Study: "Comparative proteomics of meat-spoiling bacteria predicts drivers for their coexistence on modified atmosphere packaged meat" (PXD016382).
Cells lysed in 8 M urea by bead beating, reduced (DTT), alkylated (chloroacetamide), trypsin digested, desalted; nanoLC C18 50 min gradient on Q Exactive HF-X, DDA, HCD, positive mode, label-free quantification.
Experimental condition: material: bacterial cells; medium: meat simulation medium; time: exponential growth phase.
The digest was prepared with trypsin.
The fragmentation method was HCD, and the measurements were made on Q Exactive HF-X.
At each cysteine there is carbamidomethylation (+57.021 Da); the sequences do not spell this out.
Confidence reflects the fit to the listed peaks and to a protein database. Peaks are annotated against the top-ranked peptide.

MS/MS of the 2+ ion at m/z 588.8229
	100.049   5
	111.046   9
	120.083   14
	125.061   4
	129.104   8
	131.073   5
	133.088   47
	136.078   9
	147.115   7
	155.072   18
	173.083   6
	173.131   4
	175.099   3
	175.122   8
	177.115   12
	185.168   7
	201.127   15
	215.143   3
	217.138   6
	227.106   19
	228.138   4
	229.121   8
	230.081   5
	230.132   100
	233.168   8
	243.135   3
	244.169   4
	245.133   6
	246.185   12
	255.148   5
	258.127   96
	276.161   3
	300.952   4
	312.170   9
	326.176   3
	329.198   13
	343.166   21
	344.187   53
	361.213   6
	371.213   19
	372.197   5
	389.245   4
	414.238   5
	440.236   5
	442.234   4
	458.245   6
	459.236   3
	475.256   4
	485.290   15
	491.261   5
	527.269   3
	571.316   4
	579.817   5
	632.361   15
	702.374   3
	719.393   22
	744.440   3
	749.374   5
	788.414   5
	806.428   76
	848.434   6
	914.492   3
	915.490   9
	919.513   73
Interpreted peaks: no assignments
Possible sequences: none found
Observed mass: 1175.631 Da